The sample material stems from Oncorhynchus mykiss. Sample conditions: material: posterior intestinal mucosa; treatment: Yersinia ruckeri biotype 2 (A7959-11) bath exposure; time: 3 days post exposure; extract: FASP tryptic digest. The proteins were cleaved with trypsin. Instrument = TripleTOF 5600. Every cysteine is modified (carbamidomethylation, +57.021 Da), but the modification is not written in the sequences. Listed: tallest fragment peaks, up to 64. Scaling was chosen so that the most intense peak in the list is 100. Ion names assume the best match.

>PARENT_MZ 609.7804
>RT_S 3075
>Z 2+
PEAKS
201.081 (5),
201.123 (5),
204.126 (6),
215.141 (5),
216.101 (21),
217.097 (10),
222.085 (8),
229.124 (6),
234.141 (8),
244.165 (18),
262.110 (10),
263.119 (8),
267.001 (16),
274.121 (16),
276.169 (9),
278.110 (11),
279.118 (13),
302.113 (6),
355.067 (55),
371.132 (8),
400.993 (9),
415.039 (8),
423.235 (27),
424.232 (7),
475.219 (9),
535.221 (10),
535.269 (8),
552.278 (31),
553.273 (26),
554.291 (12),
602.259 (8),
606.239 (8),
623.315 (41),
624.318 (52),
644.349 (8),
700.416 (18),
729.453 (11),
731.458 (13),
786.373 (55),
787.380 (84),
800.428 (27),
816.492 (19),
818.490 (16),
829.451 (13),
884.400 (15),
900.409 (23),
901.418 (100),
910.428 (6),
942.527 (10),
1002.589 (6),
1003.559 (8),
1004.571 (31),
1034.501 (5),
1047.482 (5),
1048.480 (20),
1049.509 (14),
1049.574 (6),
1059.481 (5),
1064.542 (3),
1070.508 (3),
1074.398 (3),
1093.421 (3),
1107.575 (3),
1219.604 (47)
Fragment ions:
276.169,y2
423.235,y3
552.278,y4
623.315,y5
786.373,y6
900.409,y7
1047.482,y8
302.113,b3-NH3
Top candidate: GNFNYAEFTR 0.99
Elemental formula: C55H75N15O17 | Monoisotopic mass: 1217.5465 Da | Precursor error: -0.2 ppm | Matched intensity: 18% | Cleavages seen: 7 of 9 | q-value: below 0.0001 | Order not fixed by the main ion series: G1-N2, T9-R10